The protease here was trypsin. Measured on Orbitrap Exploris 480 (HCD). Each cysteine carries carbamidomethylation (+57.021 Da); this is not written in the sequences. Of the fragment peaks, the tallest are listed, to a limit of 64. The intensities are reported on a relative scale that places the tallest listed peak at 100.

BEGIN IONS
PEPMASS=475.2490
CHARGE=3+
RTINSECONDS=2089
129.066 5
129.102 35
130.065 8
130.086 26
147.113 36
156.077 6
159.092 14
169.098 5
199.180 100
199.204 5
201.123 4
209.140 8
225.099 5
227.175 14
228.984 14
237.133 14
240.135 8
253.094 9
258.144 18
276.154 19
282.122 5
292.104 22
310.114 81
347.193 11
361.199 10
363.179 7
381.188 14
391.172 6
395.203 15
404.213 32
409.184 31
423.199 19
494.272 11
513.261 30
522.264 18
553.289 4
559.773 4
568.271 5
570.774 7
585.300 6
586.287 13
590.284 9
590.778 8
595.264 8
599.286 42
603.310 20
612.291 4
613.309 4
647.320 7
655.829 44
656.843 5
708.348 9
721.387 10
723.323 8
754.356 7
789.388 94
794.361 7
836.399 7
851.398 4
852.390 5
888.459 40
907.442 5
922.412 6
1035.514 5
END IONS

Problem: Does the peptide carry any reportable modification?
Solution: No reportable modification.

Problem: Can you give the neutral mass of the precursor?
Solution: It is 1422.725 Da, since (m/z − 1.00728) × 3 gives that value.

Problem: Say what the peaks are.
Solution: y1 +K = 147.113 | y2 +E = 276.154 | y3 +A = 347.193 | y4 +G = 404.213 | y6 +QA = 603.310 | y7 +W = 789.388 | y7++ = 395.203 | y8 +V = 888.459 | y9++ +H = 513.261 | y10++ +D = 570.774 | y11++ +G = 599.286 | y12++ +L = 655.829 | b2 +LL = 227.175 | y1-H2O = 129.102 | y1-NH3 = 130.086 | y2-H2O = 258.144 | y6-H2O = 585.300 | y6-NH3 = 586.287 | y11-H2O++ = 590.284 | y11-NH3++ = 590.778 | y12-NH3++ = 647.320 | a2 = 199.180 | internal AG = 129.066 | internal HV-CO = 209.140 | internal DH-CO = 225.099 | internal HV = 237.133 | internal DH = 253.094 | internal GDH = 310.114 | internal GDHV = 409.184 | internal LGDH = 423.199 | imm. W = 159.092

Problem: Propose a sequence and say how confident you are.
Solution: {"LLGDHVWQAGAEK": "near certain"}

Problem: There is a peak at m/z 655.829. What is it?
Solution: The peak at m/z 655.829 is the ion y12++, which here means the last 12 residues (LGDHVWQAGAEK), charge 2+.

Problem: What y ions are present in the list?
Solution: y1, y2, y3, y4, y6, y7, y8, y9, y10, y11 and y12.

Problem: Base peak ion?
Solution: For m/z 199.180, the assignment is a2: the first 2 residues (LL), charge 1+, minus CO.